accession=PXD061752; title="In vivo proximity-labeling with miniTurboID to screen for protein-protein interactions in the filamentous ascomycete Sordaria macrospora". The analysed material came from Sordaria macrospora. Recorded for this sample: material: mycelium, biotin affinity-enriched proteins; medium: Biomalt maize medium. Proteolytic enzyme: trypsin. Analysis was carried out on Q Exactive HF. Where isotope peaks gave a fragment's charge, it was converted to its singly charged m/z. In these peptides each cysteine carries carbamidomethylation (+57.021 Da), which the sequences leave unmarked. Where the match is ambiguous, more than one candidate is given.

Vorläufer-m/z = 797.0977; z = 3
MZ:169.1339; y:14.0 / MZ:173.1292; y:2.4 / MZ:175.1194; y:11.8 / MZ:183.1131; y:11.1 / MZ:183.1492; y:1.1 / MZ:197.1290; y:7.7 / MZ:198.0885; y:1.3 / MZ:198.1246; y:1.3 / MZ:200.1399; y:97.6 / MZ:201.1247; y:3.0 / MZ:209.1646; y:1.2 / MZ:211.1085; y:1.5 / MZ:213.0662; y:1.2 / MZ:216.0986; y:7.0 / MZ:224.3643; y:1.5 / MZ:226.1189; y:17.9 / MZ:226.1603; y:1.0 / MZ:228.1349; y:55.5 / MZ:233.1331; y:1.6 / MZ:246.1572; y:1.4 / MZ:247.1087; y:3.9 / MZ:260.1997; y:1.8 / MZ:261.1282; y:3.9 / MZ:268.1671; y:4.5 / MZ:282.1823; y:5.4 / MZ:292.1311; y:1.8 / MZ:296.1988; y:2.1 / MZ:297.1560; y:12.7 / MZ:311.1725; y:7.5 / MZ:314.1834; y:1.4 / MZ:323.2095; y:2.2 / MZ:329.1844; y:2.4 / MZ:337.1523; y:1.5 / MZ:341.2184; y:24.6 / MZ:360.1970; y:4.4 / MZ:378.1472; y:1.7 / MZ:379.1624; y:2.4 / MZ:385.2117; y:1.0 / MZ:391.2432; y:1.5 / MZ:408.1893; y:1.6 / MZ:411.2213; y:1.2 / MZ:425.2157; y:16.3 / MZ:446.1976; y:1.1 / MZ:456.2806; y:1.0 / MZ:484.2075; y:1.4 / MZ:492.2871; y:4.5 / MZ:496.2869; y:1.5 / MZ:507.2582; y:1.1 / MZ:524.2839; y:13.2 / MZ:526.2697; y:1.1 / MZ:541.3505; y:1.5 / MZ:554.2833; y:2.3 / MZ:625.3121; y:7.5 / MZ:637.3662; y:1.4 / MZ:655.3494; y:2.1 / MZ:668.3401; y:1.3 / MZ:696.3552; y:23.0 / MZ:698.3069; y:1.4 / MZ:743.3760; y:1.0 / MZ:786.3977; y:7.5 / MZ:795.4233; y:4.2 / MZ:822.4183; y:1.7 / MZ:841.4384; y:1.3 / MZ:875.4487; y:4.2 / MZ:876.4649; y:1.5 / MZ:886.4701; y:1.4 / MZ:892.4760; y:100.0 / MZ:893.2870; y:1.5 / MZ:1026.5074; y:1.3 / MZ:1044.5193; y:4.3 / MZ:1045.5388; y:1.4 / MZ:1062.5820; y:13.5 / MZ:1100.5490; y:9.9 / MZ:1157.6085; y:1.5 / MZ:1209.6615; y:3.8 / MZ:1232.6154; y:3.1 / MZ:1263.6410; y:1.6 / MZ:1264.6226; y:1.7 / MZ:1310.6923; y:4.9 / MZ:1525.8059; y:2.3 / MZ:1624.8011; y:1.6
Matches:
* NILPQAQVGSATFGIPVAANQHR [very strong]
Modifications: none
Matched intensity: 77%
Backbone bonds with an ion: 12 of 22
Protein's organism: Sordaria macrospora
Residues whose order the peaks leave open: N1-I2, P4-A6, Q7-A11, G14-I15, N20-H22
Fragment ions: {"int. PV-28": 169.1339, "y1": 175.1194, "int. PV": 197.1290, "int. GSA-18": 198.0885, "int. PQ-28": 198.1246, "a2": 200.1399, "b2-17": 211.1085, "int. GSA": 216.0986, "int. PQ": 226.1189, "b2": 228.1349, "int. GIP": 268.1671, "int. PQA": 297.1560, "b3-18": 323.2095, "b3": 341.2184, "int. PQAQ": 425.2157, "int. PQAQV": 524.2839, "y4": 554.2833, "y5": 625.3121, "b6": 637.3662, "y6": 696.3552, "y7": 795.4233, "y8-17": 875.4487, "y8": 892.4760, "y10": 1062.5820, "y11": 1209.6615, "y12": 1310.6923}